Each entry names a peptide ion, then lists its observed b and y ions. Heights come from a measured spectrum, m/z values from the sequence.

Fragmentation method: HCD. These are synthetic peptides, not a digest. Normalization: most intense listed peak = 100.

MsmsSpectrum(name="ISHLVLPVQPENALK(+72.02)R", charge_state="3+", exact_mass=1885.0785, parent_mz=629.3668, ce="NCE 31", mz=np.array([175.12, 201.12, 338.18, 375.24, 380.74, 401.72, 450.25, 451.27, 488.32, 494.30, 550.33, 559.36, 612.34, 663.42, 673.40, 756.43, 760.47, 802.44, 859.54, 899.49, 987.60, 1027.55, 1126.62]), y=np.array([73, 6, 11, 13, 37, 1, 46, 15, 10, 8, 42, 10, 15, 71, 27, 3, 4, 19, 16, 100, 2, 7, 3]), ann=["y1", "b2", "b3", "y2", "b7++", "y6++", "y7++", "b4", "y3", "b9++", "b5", "y4", "y10++", "b6", "y5", "b14++", "b7", "y6", "b8", "y7", "b9", "y8", "y9"])

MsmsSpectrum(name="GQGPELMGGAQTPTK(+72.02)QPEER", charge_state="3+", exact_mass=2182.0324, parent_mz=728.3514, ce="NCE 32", mz=np.array([175.12, 186.09, 217.11, 243.11, 265.63, 304.16, 340.16, 433.20, 469.20, 480.24, 528.77, 530.26, 579.29, 582.29, 658.32, 707.35, 713.33, 827.37, 858.43, 898.41, 940.45, 959.48, 1026.47, 1056.53, 1127.52, 1157.58, 1285.64, 1413.70, 1470.72, 1601.76]), y=np.array([30, 36, 1, 14, 12, 28, 2, 17, 3, 14, 67, 92, 17, 13, 52, 1, 8, 3, 47, 6, 2, 25, 14, 100, 15, 16, 2, 4, 1, 3]), ann=["y1", "b2", "y3++", "b3", "y4++", "y2", "b4", "y3", "b5", "y7++", "y8++", "y4", "y9++", "b6", "y5", "y12++", "b7", "b9", "y6", "b10", "b18++", "y7", "b11", "y8", "b12", "y9", "y10", "y12", "y13", "y14"])

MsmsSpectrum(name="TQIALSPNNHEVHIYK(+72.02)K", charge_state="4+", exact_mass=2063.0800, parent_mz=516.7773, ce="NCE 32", mz=np.array([147.11, 230.11, 254.15, 287.17, 330.19, 343.20, 347.23, 375.87, 380.72, 413.89, 430.26, 481.24, 484.25, 494.78, 510.29, 513.26, 527.32, 550.96, 563.31, 574.64, 620.33, 623.38, 652.83, 677.35, 725.88, 760.44, 769.39, 825.45, 825.93, 859.50, 861.45, 988.55, 1125.61, 1304.66, 1450.74]), y=np.array([17, 100, 3, 1, 1, 16, 18, 2, 5, 1, 6, 6, 21, 1, 17, 34, 1, 6, 11, 1, 6, 11, 14, 10, 73, 9, 44, 1, 11, 3, 26, 6, 3, 1, 1]), ann=["y1", "b2", "y5+++", "y6+++", "y7+++", "b3", "y2", "y8+++", "y5++", "y9+++", "y6++", "b13+++", "y11+++", "y7++", "y3", "y12+++", "b5", "y13+++", "y8++", "y14+++", "y9++", "y4", "b12++", "y10++", "y11++", "y5", "y12++", "b8", "y13++", "y6", "y14++", "y7", "y8", "b12", "y11"])

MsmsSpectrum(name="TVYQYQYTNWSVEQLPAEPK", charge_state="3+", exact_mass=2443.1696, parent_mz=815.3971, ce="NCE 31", mz=np.array([147.11, 187.11, 201.12, 244.17, 364.19, 373.21, 444.25, 492.25, 541.30, 642.34, 654.38, 655.31, 699.36, 782.44, 783.37, 895.44, 911.48, 946.43, 1010.55, 1047.48, 1097.58, 1122.53, 1161.52, 1283.66, 1347.60, 1397.71, 1498.75, 1661.82, 1903.89]), y=np.array([9, 9, 30, 100, 6, 9, 3, 5, 72, 1, 22, 6, 1, 10, 8, 1, 29, 4, 16, 3, 15, 1, 1, 3, 1, 1, 1, 1, 1]), ann=["y1", "y3++", "b2", "y2", "b3", "y3", "y4", "b4", "y5", "y11++", "y6", "b5", "y12++", "y7", "b6", "y15++", "y8", "b7", "y9", "b8", "y10", "y18++", "b9", "y11", "b10", "y12", "y13", "y14", "b15"])

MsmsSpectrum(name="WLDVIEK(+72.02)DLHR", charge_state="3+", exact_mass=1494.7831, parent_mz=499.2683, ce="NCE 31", mz=np.array([156.59, 175.12, 213.13, 270.65, 300.17, 312.18, 370.71, 415.20, 425.26, 435.23, 491.77, 514.27, 540.29, 541.30, 598.82, 655.36, 740.40, 756.39, 869.45, 982.53, 1081.60, 1196.63]), y=np.array([4, 61, 12, 4, 38, 50, 27, 10, 38, 27, 82, 2, 66, 46, 43, 30, 74, 4, 100, 52, 6, 3]), ann=["y2++", "y1", "y3++", "y4++", "b2", "y2", "y5++", "b3", "y3", "y6++", "y7++", "b4", "y4", "y8++", "y9++", "y10++", "y5", "b6", "y6", "y7", "y8", "y9"])

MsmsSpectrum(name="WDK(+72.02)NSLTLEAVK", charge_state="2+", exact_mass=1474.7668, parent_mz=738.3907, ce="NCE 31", mz=np.array([147.11, 246.18, 302.11, 317.22, 446.26, 502.23, 559.34, 580.29, 587.84, 660.39, 703.30, 773.48, 860.51, 917.44, 974.55, 1174.67, 1289.69]), y=np.array([100, 14, 28, 21, 29, 32, 19, 3, 2, 59, 1, 5, 38, 3, 37, 21, 9]), ann=["y1", "y2", "b2", "y3", "y4", "b3", "y5", "b9++", "y10++", "y6", "b5", "y7", "y8", "b7", "y9", "y10", "y11"])

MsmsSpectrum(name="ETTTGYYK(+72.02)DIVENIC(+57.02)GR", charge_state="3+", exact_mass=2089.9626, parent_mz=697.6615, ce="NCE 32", mz=np.array([175.12, 231.10, 232.14, 490.21, 508.73, 653.28, 672.32, 793.86, 801.39, 816.34, 847.41, 850.41, 960.49, 1016.46, 1075.52, 1131.48, 1244.57, 1343.64]), y=np.array([100, 70, 81, 11, 9, 82, 7, 1, 15, 22, 7, 21, 3, 17, 2, 56, 6, 3]), ann=["y1", "b2", "y2", "b5", "b8++", "b6", "b11++", "b13++", "y12++", "b7", "y7", "b14++", "y8", "b8", "y9", "b9", "b10", "b11"])

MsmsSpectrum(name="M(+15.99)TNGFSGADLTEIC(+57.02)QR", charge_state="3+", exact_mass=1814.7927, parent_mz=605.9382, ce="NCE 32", mz=np.array([175.12, 249.09, 303.18, 363.13, 420.15, 567.22, 581.78, 654.26, 711.28, 834.89, 897.34, 919.47, 1010.42, 1240.52]), y=np.array([75, 6, 11, 4, 6, 20, 30, 12, 10, 100, 22, 1, 3, 3]), ann=["y1", "b2", "y2", "b3", "b4", "b5", "y10++", "b6", "b7", "y15++", "b9", "y7", "b10", "b12"])

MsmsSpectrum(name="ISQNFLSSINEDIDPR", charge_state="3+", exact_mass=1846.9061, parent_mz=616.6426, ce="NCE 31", mz=np.array([175.12, 201.12, 272.17, 329.18, 387.20, 429.70, 443.22, 500.28, 573.28, 590.29, 615.31, 703.38, 744.35, 790.41, 858.40, 877.44, 971.48, 1058.51, 1104.57, 1145.54, 1519.74]), y=np.array([16, 9, 100, 5, 5, 1, 7, 2, 6, 9, 11, 11, 4, 2, 14, 2, 1, 1, 1, 4, 1]), ann=["y1", "b2", "y2", "b3", "y3", "y7++", "b4", "y4", "y10++", "b5", "y5", "b6", "y6", "b7", "y7", "b8", "y8", "y9", "b10", "y10", "y13"])

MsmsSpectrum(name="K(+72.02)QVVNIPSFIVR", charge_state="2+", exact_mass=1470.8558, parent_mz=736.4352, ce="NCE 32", mz=np.array([175.12, 274.19, 329.18, 359.72, 387.27, 416.26, 428.25, 469.77, 527.32, 534.34, 621.37, 641.36, 718.42, 754.45, 831.51, 851.50, 945.55, 1044.62, 1085.60, 1143.69, 1198.68, 1271.75]), y=np.array([14, 4, 99, 1, 4, 1, 64, 1, 13, 2, 3, 5, 100, 7, 20, 1, 69, 66, 1, 71, 1, 9]), ann=["y1", "y2", "b2", "y6++", "y3", "y7++", "b3", "b8++", "b4", "y4", "y5", "b5", "y6", "b6", "y7", "b7", "y8", "y9", "b9", "y10", "b10", "y11"])